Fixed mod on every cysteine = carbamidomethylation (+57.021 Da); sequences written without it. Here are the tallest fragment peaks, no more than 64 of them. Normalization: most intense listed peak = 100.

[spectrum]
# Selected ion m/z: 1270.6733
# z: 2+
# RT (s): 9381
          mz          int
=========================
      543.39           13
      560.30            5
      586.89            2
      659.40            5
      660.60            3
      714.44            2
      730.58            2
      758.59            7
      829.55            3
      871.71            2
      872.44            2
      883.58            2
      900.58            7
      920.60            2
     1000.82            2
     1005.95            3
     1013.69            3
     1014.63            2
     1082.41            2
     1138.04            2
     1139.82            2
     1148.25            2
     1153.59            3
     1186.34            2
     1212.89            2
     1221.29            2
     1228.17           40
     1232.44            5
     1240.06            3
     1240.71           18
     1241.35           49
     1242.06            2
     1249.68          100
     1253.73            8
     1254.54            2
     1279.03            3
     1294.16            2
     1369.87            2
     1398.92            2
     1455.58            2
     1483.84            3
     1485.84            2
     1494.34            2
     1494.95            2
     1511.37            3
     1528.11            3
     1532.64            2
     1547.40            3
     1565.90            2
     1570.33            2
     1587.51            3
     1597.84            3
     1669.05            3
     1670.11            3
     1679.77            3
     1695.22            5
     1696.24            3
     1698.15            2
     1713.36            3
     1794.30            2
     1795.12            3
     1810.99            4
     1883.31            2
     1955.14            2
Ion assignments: no assignments
Shortlist: unidentified
Observed mass: 2539.332 Da

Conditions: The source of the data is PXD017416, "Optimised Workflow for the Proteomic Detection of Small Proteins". The sample analysed here came from Bacillus subtilis subsp. subtilis str. 168. Recorded for this sample: strain: 168 trp+; material: cells; extract: Lys-C digest; method: LTQ Orbitrap Elite, CID. How were the ions fragmented? By CID. Fragments were measured at unit resolution, so match them within 0.5 m/z.